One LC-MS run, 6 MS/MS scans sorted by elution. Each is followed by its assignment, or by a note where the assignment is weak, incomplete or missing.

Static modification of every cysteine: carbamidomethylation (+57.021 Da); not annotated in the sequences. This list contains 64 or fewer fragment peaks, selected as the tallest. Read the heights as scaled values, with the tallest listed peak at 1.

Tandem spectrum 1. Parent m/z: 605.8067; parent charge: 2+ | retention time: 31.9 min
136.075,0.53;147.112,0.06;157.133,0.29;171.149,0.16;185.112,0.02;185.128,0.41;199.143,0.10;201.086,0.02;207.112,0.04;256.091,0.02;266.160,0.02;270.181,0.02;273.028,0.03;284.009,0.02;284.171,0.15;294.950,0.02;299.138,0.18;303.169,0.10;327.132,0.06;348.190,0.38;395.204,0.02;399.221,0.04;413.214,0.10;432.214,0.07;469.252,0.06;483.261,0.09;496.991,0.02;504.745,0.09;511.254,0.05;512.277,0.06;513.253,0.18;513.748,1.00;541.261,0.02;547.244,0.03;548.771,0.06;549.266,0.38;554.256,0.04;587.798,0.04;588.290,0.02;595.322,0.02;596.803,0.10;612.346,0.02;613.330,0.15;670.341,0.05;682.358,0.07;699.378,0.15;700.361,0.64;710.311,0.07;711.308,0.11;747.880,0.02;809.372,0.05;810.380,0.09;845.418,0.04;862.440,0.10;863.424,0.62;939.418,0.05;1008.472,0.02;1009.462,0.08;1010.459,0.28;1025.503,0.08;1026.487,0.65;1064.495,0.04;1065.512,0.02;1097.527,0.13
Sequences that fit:
1. LAYYSTVQ[Deamidated]HK (almost certain)
Elemental formula: C56H83N13O17
Error: -3.4 ppm
Precursor neutral mass: 1209.599 Da
Fragment assignments: 136.075 -> immonium Y; 147.112 -> y1; 157.133 -> a2; 185.128 -> b2; 266.160 -> y2-18; 284.171 -> y2; 299.138 -> internal YY-28; 327.132 -> internal YY; 348.190 -> b3; 395.204 -> y3-18; 413.214 -> y3; 432.214 -> y7^2; 483.261 -> a4; 504.745 -> y8-18^2; 511.254 -> b4; 512.277 -> y4; 513.748 -> y8^2; 549.266 -> y9^2; 595.322 -> y5-18; 596.803 -> precursor-18^2; 613.330 -> y5; 700.361 -> y6; 845.418 -> y7-18; 863.424 -> y7; 1008.472 -> y8-18; 1009.462 -> y8-17; 1026.487 -> y8; 1064.495 -> b9; 1097.527 -> y9

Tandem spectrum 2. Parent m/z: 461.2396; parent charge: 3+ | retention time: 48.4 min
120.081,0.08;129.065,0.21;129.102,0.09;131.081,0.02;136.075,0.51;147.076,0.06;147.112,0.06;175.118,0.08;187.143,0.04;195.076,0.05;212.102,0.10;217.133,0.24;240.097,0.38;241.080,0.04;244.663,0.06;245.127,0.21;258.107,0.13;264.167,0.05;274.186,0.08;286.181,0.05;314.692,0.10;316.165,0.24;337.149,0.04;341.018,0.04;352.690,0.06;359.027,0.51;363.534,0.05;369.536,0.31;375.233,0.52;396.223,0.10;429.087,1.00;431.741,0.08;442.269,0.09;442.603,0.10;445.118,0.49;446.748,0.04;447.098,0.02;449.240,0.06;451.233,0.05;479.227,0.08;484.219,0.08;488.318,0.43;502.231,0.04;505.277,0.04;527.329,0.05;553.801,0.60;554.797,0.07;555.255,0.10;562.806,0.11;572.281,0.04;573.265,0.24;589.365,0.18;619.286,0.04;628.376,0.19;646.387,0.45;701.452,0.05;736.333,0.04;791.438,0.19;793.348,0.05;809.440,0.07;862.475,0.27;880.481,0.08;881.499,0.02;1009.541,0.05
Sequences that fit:
1. Q[Deamidated]QPFAYGTLTVR (about even)
2. QQ[Deamidated]PFAYGTLTVR (about even)
Too few site-determining ions to place the modification firmly.
Precursor neutral mass: 1380.697 Da
Fragment assignments, taking the likeliest candidate: 120.081 -> immonium F; 136.075 -> immonium Y; 175.118 -> y1; 217.133 -> internal PF-28; 240.097 -> b2-18; 241.080 -> b2-17; 244.663 -> y4^2; 245.127 -> internal PF; 258.107 -> b2; 274.186 -> y2; 286.181 -> y5-18^2; 314.692 -> y6-18^2; 316.165 -> internal PFA; 337.149 -> b3-18; 375.233 -> y3; 396.223 -> y7-18^2; 431.741 -> y8-18^2; 479.227 -> internal PFAY; 484.219 -> b4-18; 488.318 -> y4; 502.231 -> b4; 505.277 -> y9-18^2; 553.801 -> y10-18^2; 555.255 -> b5-18; 562.806 -> y10^2; 573.265 -> b5; 589.365 -> y5; 628.376 -> y6-18; 646.387 -> y6; 736.333 -> b6; 791.438 -> y7-18; 793.348 -> b7; 862.475 -> y8-18; 880.481 -> y8; 1009.541 -> y9-18

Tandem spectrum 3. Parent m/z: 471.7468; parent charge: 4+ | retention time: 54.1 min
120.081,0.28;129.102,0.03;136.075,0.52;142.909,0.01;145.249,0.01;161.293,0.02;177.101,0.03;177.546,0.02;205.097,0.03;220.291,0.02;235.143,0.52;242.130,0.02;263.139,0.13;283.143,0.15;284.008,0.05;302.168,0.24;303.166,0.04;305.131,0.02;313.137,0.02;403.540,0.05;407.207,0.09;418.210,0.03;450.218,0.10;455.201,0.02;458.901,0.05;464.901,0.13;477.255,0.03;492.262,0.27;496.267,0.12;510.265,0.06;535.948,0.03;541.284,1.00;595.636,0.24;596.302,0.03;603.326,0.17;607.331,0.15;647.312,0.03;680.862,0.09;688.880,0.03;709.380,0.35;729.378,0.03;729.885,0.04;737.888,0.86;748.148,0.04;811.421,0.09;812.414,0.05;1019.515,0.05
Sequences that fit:
1. VYFGGFFIRGHPVTMR (almost certain)
Elemental formula: C90H130N24O19S
Error: -4.4 ppm
Precursor neutral mass: 1882.958 Da
Fragment assignments: 120.081 -> immonium F; 136.075 -> immonium Y; 177.101 -> internal FG-28; 205.097 -> internal FG; 235.143 -> a2; 263.139 -> b2; 302.168 -> y5^2; 407.207 -> y3; 477.255 -> y8^2; 492.262 -> y13^3; 541.284 -> y14^3; 595.636 -> y15^3; 603.326 -> y5; 607.331 -> y10^2; 680.862 -> y11^2; 709.380 -> y12^2; 729.378 -> y13-17^2; 729.885 -> y13-17^2 13C; 737.888 -> y13^2; 811.421 -> y14^2

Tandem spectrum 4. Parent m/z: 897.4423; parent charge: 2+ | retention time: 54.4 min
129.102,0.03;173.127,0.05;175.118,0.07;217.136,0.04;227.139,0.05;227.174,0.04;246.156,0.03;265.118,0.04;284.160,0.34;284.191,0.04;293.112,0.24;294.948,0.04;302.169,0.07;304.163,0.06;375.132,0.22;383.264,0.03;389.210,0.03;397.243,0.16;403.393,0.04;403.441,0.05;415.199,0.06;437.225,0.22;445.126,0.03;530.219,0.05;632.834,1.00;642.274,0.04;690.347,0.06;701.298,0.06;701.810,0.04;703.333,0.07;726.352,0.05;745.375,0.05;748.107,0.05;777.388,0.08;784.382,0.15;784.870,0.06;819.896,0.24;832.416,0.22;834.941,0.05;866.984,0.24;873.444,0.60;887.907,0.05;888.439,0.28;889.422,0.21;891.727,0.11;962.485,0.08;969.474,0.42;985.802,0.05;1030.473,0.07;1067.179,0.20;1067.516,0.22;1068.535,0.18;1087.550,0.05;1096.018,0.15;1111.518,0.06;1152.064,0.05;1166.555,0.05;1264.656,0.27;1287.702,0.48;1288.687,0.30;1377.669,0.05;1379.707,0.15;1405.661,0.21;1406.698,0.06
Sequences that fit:
1. [Acetyl]-IAGMDPVVHSALQEER (almost certain)
Elemental formula: C76H124N22O26S
Error: -4.3 ppm
Precursor neutral mass: 1792.870 Da
Fragment assignments: 175.118 -> y1; 227.139 -> b2; 284.160 -> b3; 304.163 -> y2; 375.132 -> internal AGMD; 415.199 -> b4; 530.219 -> b5; 632.834 -> y11^2; 690.347 -> y12^2; 726.352 -> b7; 745.375 -> y6; 784.382 -> y14^2; 819.896 -> y15^2; 832.416 -> y7; 888.439 -> precursor-18^2; 962.485 -> b9; 969.474 -> y8; 1068.535 -> y9; 1264.656 -> y11; 1379.707 -> y12

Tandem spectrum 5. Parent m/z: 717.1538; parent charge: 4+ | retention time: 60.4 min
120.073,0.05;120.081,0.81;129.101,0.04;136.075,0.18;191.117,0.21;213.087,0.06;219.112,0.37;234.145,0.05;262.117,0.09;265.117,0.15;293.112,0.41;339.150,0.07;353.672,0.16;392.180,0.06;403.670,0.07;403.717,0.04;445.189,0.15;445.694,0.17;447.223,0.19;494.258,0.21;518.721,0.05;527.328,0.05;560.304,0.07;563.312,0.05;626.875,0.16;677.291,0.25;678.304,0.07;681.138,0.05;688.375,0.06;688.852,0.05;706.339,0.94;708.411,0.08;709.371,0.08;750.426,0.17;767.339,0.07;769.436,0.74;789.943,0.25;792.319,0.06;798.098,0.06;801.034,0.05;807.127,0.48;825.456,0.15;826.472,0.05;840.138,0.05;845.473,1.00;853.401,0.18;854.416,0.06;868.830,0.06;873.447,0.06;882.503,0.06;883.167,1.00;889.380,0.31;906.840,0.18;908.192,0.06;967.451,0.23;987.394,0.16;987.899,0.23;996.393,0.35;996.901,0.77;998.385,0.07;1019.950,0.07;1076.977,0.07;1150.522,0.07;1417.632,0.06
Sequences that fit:
1. FAIDIGGSLTKLAYYSTVQHKVAKVR (highly likely)
Elemental formula: C132H213N35O36
Error: -1.8 ppm
Precursor neutral mass: 2864.586 Da
Fragment assignments: 120.081 -> immonium F; 136.075 -> immonium Y; 191.117 -> a2; 219.112 -> b2; 447.223 -> b4; 560.304 -> b5; 626.875 -> y11^2; 708.411 -> y12^2; 750.426 -> y20^3; 769.436 -> y21^3; 789.943 -> y13^2; 807.127 -> y22^3; 825.456 -> y14^2; 845.473 -> y23^3; 883.167 -> y24^3; 906.840 -> y25^3

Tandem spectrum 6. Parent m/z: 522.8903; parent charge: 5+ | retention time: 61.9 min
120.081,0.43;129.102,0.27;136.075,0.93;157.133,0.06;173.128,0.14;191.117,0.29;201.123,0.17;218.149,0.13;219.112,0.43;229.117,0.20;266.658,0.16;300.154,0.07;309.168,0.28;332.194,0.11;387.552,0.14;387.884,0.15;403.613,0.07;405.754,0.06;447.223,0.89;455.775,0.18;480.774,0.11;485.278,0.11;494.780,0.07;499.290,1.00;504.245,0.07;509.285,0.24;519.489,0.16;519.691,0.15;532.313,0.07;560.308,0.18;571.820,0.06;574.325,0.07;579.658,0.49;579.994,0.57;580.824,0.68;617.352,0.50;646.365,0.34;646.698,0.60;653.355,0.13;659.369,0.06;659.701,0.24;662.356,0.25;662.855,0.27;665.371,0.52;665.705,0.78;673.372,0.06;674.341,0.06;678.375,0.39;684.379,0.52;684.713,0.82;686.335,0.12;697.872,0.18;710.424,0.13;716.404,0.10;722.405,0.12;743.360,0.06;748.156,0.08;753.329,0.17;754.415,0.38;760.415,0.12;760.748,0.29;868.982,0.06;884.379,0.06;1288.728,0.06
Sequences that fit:
1. FAIDIGGSLTKLAYYSTVQHKVAK (almost certain)
Elemental formula: C121H192N30O34
Error: -2.5 ppm
Precursor neutral mass: 2609.415 Da
Fragment assignments: 120.081 -> immonium F; 129.102 -> y1-18; 136.075 -> immonium Y; 191.117 -> a2; 201.123 -> y2-17; 218.149 -> y2; 219.112 -> b2; 229.117 -> internal ID; 300.154 -> internal AID; 332.194 -> b3; 387.552 -> y10^3; 387.884 -> y10^3 13C; 447.223 -> b4; 455.775 -> y8^2; 499.290 -> y9^2; 519.489 -> precursor-17^5; 519.691 -> precursor-17^5 13C; 532.313 -> a5; 560.308 -> b5; 571.820 -> y10-18^2; 579.658 -> y15^3; 579.994 -> y15^3 13C; 580.824 -> y10^2; 617.352 -> y16^3; 646.365 -> y17^3; 646.698 -> y17^3 13C; 653.355 -> y11-18^2; 662.356 -> y11^2; 662.855 -> y11^2 13C; 665.371 -> y18^3; 665.705 -> y18^3 13C; 674.341 -> b7; 684.379 -> y19^3; 684.713 -> y19^3 13C; 697.872 -> y12^2; 710.424 -> y6; 743.360 -> b8-18; 754.415 -> y13^2; 760.415 -> y21^3; 760.748 -> y21^3 13C; 868.982 -> y15^2

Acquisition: The sample derives from Homo sapiens. The digestion used trypsin. For these spectra the fragmentation method was HCD.